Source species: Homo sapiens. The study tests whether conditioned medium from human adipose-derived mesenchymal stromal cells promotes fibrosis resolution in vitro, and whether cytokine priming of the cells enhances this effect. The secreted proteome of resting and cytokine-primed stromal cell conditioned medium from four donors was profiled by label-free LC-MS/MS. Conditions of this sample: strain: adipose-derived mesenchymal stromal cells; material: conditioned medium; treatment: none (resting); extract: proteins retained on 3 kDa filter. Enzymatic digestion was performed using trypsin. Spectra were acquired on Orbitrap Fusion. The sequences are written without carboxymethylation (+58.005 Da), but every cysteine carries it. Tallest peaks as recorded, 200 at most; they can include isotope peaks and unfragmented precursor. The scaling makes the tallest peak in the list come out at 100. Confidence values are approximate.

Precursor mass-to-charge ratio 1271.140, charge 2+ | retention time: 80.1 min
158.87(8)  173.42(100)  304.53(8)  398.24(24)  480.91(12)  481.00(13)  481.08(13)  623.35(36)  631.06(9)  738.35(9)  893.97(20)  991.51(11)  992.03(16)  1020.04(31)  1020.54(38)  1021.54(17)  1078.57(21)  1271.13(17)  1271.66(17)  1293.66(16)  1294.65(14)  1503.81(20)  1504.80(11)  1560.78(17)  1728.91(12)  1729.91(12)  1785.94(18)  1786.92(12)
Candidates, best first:
- GSDGSVGPVGPAGPIGSAGPPGFPGAPGPK [very likely, 90%]
Chemical formula: C113H173N31O36
Theoretical neutral mass: 2540.2660 Da
Bonds covered: 9 of 29
Source protein: Collagen alpha-2(I) chain (COL1A2, P08123)
Location: 235-264
Neutral mass: 2540.265 Da
Assignments: 398.24 = y4; 623.35 = y7; 738.35 = b9-H2O; 991.51 = y23++; 1020.04 = y24++; 1020.54 = y24++ iso1; 1078.57 = y12; 1293.66 = y15; 1503.81 = y17; 1728.91 = y20; 1729.91 = y20 iso1; 1785.94 = y21